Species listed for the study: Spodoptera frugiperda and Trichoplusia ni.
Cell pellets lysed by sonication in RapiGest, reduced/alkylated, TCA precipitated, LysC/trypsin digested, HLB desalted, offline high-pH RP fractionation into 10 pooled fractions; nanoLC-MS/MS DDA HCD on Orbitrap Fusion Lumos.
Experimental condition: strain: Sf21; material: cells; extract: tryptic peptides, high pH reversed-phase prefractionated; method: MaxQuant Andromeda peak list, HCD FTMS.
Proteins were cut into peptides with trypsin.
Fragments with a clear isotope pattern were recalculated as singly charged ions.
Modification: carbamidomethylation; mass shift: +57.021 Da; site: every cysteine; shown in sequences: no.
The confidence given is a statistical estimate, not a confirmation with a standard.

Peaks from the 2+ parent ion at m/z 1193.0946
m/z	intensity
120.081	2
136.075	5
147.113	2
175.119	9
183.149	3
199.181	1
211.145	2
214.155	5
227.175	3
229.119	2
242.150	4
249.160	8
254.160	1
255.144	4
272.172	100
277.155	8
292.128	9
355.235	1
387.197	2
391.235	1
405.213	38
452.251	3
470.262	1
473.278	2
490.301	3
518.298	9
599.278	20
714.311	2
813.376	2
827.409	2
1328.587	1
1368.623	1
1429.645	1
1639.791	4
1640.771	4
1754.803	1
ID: LYQIIDPITGETIDVDPDDPR
Conf.: 0.99
Mods: none; Theoretical neutral mass: 2384.1747 Da; Share of listed intensity explained: 94%; Cleavage: one end was not made by the enzyme; Residues the ladder does not order: L1-Y2, P7-I8, G10-D14, P17-D18
Labelled peaks: imm. Y = 136.08; y1 = 175.12; internal-PI-CO = 183.15; internal-II-CO = 199.18; internal-PI = 211.15; internal-QI-CO = 214.16; internal-II = 227.18; internal-ID = 229.12; internal-QI = 242.15; a2 = 249.16; y2-H2O = 254.16; y2-NH3 = 255.14; y2 = 272.17; b2 = 277.16; internal-YQ = 292.13; internal-QII = 355.24; y3 = 387.20; b3 = 405.21; internal-QIID = 470.26; a4 = 490.30; b4 = 518.30; y5 = 599.28; y6 = 714.31; y7 = 813.38; y12 = 1328.59; y13 = 1429.65; y15 = 1639.79; y16 = 1754.80